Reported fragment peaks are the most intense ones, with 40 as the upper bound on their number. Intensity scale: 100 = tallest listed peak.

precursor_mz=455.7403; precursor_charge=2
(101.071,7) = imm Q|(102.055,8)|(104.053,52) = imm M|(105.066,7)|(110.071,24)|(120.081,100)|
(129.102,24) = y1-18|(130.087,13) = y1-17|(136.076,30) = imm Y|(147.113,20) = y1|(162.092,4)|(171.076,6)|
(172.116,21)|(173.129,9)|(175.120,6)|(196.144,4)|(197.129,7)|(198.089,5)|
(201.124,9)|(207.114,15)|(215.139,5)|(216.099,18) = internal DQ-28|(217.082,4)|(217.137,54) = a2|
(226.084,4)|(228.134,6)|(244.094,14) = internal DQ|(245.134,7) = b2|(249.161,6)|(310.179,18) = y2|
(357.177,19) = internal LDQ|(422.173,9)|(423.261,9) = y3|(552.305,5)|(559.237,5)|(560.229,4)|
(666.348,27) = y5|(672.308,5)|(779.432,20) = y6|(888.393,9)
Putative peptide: MLDQLYK
P(correct): 50%
Other candidates: MLNELYK - 30%; something else - 20%

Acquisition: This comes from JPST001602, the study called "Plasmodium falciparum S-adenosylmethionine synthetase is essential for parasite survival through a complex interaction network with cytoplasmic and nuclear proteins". Sample details: organism: Plasmodium falciparum; strain: NF54; extract: streptavidin pull-down of biotinylated proteins; method: nanoLC-MS/MS Orbitrap Exploris 480 DDA positive mode. Digest: trypsin. Fragmentation: HCD.